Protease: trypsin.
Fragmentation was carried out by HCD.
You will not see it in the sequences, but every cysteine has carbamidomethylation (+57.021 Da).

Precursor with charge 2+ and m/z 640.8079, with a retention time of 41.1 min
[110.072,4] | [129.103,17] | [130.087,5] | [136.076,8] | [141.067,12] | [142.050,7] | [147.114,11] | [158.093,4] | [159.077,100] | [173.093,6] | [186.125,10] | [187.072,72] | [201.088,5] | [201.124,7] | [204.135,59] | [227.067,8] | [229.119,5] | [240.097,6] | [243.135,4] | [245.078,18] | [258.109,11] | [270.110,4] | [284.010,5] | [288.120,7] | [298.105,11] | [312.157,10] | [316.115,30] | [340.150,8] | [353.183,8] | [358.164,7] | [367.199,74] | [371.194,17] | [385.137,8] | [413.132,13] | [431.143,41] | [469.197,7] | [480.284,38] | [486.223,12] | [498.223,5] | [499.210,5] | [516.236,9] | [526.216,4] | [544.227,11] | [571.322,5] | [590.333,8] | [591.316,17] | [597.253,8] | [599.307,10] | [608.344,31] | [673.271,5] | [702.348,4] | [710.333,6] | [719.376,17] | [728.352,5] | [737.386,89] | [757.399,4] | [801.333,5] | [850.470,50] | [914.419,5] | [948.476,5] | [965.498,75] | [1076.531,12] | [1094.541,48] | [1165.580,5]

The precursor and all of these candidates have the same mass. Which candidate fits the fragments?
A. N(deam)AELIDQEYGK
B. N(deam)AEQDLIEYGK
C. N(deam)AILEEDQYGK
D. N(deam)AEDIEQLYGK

Select D (N(deam)AEDIEQLYGK). Number of matched b and y ions: 9 for A, 9 for B, 7 for C and 17 for D.

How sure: very strong
What each peak is: [(159.077, "a2"), (737.386, "y6"), (965.498, "y8"), (367.199, "y3"), (187.072, "b2"), (204.135, "y2"), (850.470, "y7"), (1094.541, "y9"), (431.143, "b4"), (480.284, "y4"), (608.344, "y5"), (316.115, "b3"), (245.078, "int ED"), (371.194, "int IEQ"), (719.376, "y6-H2O"), (129.103, "y1-H2O"), (591.316, "y5-NH3"), (413.132, "b4-H2O"), (486.223, "int DIEQ"), (1076.531, "y9-H2O"), (544.227, "b5"), (147.114, "y1"), (258.109, "int EQ"), (298.105, "b3-H2O"), (186.125, "y2-H2O"), (516.236, "a5"), (353.183, "int IEQ-H2O"), (340.150, "int EDI-H2O"), (227.067, "int ED-H2O"), (136.076, "imm(Y)"), (358.164, "int EDI"), (201.124, "int DI-CO"), (288.120, "a3"), (240.097, "int EQ-H2O"), (173.093, "int AE-CO"), (130.087, "y1-NH3"), (914.419, "b8"), (229.119, "int DI"), (1165.580, "y10"), (801.333, "b7"), (201.088, "int AE"), (673.271, "b6"), (948.476, "y8-NH3"), (526.216, "b5-H2O"), (243.135, "int IE")]